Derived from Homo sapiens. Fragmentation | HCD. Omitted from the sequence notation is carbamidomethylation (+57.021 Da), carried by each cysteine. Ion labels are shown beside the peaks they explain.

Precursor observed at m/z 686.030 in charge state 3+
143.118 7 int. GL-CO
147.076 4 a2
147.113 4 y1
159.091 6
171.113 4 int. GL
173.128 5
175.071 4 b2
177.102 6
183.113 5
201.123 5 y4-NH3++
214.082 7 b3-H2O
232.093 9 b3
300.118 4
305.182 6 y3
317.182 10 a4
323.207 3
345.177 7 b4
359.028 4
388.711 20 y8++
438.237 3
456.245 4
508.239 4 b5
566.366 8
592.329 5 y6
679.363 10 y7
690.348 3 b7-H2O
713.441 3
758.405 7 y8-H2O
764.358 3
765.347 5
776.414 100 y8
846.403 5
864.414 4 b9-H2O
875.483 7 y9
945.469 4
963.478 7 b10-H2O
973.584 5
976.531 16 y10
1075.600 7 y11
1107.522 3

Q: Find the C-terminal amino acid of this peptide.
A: Lysine, written K.

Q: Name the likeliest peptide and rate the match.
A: SSGLYSLSSVVTVPSSSLGTK 0.99

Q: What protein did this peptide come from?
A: Immunoglobulin heavy constant gamma 4 (IGHG4, P01861), residues 59 to 79.

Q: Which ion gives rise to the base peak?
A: m/z 776.414 is assigned as y8, that is, the last 8 residues (PSSSLGTK), charge 1+.

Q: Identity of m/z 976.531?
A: The peak at m/z 976.531 belongs to y10, i.e. the last 10 residues (TVPSSSLGTK), charge 1+.

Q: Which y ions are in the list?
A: y1, y3, y6, y7, y8, y9, y10 and y11.